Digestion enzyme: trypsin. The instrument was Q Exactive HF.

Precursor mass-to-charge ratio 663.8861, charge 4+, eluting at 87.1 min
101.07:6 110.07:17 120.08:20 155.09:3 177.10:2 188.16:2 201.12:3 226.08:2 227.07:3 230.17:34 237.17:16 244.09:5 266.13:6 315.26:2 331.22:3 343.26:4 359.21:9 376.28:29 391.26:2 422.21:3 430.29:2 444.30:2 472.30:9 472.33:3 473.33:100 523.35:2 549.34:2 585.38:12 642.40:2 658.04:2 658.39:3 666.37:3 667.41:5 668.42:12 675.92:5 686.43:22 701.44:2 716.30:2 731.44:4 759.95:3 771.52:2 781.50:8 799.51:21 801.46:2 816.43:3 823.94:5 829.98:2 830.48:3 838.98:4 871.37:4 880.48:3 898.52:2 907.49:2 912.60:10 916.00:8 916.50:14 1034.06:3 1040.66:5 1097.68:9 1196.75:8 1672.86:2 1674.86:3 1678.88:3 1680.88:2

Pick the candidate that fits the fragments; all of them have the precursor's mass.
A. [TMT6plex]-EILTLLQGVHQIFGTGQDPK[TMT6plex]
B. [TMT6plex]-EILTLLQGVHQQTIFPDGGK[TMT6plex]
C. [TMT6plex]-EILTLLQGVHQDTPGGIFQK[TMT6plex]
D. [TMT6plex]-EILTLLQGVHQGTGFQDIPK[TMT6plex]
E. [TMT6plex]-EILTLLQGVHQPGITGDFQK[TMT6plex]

D, [TMT6plex]-EILTLLQGVHQGTGFQDIPK[TMT6plex].

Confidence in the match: 99%
Fragment matches: [(473.33, "y2+"), (230.17, "intact tag"), (376.28, "y1+"), (686.43, "b4+"), (799.51, "b5+"), (120.08, "imm(F)"), (110.07, "imm(H)"), (237.17, "y2++"), (585.38, "b3+"), (668.42, "b4-H2O+"), (912.60, "b6+"), (359.21, "b1+"), (1097.68, "b8+"), (472.30, "b2+"), (781.50, "b5-H2O+"), (1196.75, "b9+"), (266.13, "int HQ"), (101.07, "imm(Q)"), (667.41, "b10++"), (1040.66, "b7+"), (244.09, "int QD"), (731.44, "b11++"), (838.98, "b14++"), (830.48, "b14-NH3++"), (759.95, "b12++"), (331.22, "a1+"), (422.21, "int QGVH"), (1034.06, "b17++"), (444.30, "a2+"), (829.98, "b14-H2O++"), (801.46, "b13-H2O++"), (701.44, "y4+"), (771.52, "a5+")]